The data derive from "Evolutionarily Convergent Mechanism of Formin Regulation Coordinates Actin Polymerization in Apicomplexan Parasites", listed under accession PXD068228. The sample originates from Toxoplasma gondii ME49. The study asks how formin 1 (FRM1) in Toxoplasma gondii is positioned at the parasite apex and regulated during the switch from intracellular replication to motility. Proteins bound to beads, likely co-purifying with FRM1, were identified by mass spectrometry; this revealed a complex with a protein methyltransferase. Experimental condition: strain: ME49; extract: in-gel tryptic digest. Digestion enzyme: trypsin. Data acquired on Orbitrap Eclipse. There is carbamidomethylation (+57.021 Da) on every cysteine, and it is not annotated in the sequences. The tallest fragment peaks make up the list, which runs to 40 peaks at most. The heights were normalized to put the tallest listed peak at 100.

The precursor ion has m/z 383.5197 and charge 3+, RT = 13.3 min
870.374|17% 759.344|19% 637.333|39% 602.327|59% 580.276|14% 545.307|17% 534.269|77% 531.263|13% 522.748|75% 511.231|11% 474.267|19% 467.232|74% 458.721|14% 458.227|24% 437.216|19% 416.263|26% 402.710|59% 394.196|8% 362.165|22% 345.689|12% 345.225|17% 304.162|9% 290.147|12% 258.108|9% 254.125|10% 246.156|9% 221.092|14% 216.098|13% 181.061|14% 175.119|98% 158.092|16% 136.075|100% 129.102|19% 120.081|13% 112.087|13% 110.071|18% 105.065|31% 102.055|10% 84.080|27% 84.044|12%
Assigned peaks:
- y1, 175.119
- y4, 534.269
- y8-17^2, 522.748
- y7^2, 467.232
- y6^2, 402.710
- y7-18^2, 458.227
- y3, 437.216
- y1-17, 158.092
- y7-17^2, 458.721
- imm R-17, 112.087
- y8^2, 531.263
- imm F, 120.081
- b2, 216.098
- y2, 290.147
- y5^2, 345.689
- imm E-18, 84.044
- imm E, 102.055
- internal QE, 258.108
- y6-17^2, 394.196
Call: SQENRPFDR [0.99]
Molecular formula: C47H73N17O17 | Calculated monoisotopic mass: 1147.5370 Da | Precursor mass error: +0.2 ppm | Bond coverage: 8 of 8 | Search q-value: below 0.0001 | Protein match: ribose-phosphate diphosphokinase (TGME49_220100, S8F5K6) | Position in protein: 225-233 | Precursor neutral mass: 1147.537 Da | Residues whose order the peaks leave open: none